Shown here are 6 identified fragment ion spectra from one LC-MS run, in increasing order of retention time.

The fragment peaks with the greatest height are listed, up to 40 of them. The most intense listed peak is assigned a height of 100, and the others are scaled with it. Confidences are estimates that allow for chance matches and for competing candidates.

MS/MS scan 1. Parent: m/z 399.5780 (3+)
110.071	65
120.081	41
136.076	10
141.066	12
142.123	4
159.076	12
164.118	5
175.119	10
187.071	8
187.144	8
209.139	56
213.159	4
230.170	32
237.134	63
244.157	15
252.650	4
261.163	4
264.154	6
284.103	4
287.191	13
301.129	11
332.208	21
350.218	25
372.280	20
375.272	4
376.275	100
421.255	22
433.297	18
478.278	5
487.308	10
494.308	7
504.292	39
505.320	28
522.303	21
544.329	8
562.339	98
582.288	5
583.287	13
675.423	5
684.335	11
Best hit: HVLATLGEK[TMT6plex] - confident, 99%
Calculated mass: 1195.7128 Da | Order not shown by the fragments: H1-V2
Peak labels: imm. H 110.07 | int GE-CO 159.08 | int GE 187.07 | a2 209.14 | int VL 213.16 | whole tag 230.17 | b2 237.13 | y2-H2O++ 244.16 | b5-H2O++ 252.65 | b3-H2O 332.21 | b3 350.22 | y1 376.28 | b4 421.26 | y2-H2O 487.31 | a5 494.31 | b5-H2O 504.29 | y2 505.32 | b5 522.30 | y3-H2O 544.33 | y3 562.34 | y4 675.42

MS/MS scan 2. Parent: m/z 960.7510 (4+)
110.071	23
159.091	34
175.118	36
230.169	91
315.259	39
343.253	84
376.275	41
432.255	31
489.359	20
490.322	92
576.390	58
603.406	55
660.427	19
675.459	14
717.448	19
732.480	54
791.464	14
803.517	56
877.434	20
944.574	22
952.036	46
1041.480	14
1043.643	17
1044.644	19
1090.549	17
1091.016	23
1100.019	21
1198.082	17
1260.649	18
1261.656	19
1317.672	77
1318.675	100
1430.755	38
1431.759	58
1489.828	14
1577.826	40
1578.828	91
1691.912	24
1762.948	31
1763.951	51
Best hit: LGVHALSC[Carbamidomethyl]HGWVLGEHGDSSVPVWSGVNVAGVSLK[TMT6plex] - fairly confident, 90%
Calculated mass: 3838.9780 Da | Order not shown by the fragments: L1-H16, G17-V21, P22-V23, W24-V29
Peak labels: imm. H 110.07 | imm. W 159.09 | whole tag 230.17 | y1 376.28 | y2 489.36 | y3 576.39 | y4 675.46 | y5 732.48 | y6 803.52 | b16++ 877.43 | b20-H2O++ 1041.48 | b21-H2O++ 1091.02 | b21++ 1100.02 | b23++ 1198.08

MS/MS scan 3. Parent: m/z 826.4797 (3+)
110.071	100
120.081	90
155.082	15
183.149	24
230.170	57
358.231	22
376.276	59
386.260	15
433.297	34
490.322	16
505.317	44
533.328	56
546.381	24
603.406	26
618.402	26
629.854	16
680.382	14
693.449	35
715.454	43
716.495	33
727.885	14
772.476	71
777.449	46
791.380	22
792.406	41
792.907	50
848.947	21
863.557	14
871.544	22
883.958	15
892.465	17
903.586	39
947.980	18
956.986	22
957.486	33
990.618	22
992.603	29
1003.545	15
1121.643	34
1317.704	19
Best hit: [TMT6plex]-LFIIFEEHTQSPIFLGK[TMT6plex] - confident, 99%
Calculated mass: 2476.4136 Da | Cleavage: one end was not made by the enzyme | Order not shown by the fragments: L1-F2, P12-I13
Peak labels: imm. H 110.07 | imm. F 120.08 | whole tag 230.17 | y1 376.28 | y2 433.30 | b2 490.32 | y3 546.38 | b3 603.41 | b8++ 629.85 | b9++ 680.38 | y4 693.45 | b4 716.50 | b5 863.56 | y6 903.59 | y7 990.62 | b6 992.60 | b7 1121.64

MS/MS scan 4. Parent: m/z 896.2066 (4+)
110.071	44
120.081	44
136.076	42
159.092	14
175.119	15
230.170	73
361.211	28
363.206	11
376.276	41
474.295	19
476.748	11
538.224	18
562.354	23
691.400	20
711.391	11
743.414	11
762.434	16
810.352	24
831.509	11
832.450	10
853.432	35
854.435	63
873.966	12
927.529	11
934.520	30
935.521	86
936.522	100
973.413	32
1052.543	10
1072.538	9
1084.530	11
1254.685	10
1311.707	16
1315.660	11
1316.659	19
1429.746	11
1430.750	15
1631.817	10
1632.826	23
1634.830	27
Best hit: [TMT6plex]-MTC[Carbamidomethyl]MGYPGTTLDK[TMT6plex]VELDAETFAEWK[TMT6plex] selected as M+1 - fairly confident, 90%
Calculated mass: 3579.7908 Da | Order not shown by the fragments: T2-G5, P7-F21
Peak labels: imm. F 120.08 | imm. Y 136.08 | imm. W 159.09 | whole tag 230.17 | b1 361.21 | y1 376.28 | y2 562.35 | y3 691.40 | y4 762.43 | b5 810.35 | b6 973.41

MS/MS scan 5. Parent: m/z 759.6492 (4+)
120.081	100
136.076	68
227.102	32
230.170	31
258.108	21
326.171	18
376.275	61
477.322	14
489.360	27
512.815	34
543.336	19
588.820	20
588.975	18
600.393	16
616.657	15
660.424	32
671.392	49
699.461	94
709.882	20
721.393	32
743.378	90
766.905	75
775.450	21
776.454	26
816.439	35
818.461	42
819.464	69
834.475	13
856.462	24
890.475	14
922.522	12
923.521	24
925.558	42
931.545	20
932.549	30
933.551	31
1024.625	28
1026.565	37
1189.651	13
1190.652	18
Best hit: [TMT6plex]-VK[TMT6plex]DMEDLENVFYQMIDETK[TMT6plex] selected as M+1 - confident, 99%
Calculated mass: 3033.5647 Da | Order not shown by the fragments: V1-D6, L7-E8, F11-M14, D16-E17
Peak labels: imm. F 120.08 | imm. Y 136.08 | whole tag 230.17 | y1 376.28 | y2 477.32 | b6++ 588.82 | b8++ 709.88 | y4 721.39 | y10-NH3++ 743.38 | b9++ 766.91 | b10++ 816.44 | y5 834.48

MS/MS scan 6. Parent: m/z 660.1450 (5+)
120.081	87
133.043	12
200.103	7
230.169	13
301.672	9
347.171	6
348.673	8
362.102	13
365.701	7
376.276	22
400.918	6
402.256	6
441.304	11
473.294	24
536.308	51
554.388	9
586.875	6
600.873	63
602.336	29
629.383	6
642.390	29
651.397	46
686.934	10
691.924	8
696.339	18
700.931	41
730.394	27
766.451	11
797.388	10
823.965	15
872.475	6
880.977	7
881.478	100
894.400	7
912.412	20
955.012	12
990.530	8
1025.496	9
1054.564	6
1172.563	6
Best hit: [TMT6plex]-ATAEQLK[TMT6plex]TVM[Oxidation]DDFAQFLDTC[Carbamidomethyl]C[Carbamidomethyl]K[TMT6plex] selected as M+1 - fairly confident, 90%
Calculated mass: 3294.6543 Da | Order not shown by the fragments: A1-T2, L6-K7, M10-Q15
Peak labels: imm. F 120.08 | imm. C(cam) 133.04 | int AQ 200.10 | whole tag 230.17 | int FAQ 347.17 | y3++ 348.67 | y1 376.28 | b2 402.26 | b3 473.29 | y2 536.31 | b7++ 600.87 | b4 602.34 | b8-H2O++ 642.39 | b8++ 651.40 | b9-H2O++ 691.92 | y3 696.34 | b9++ 700.93 | b5 730.39 | y4 797.39 | y5-H2O 894.40 | y5 912.41 | y6 1025.50 | y7 1172.56

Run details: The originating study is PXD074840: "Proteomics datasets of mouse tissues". The sample originates from Mus musculus. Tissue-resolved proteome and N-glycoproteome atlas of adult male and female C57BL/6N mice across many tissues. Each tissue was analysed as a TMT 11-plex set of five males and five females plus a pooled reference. Sample details: strain: C57BL/6N; sex: male and female mixed in TMT set. Enzyme used for proteolysis: trypsin. These are HCD spectra acquired on Orbitrap Exploris 240.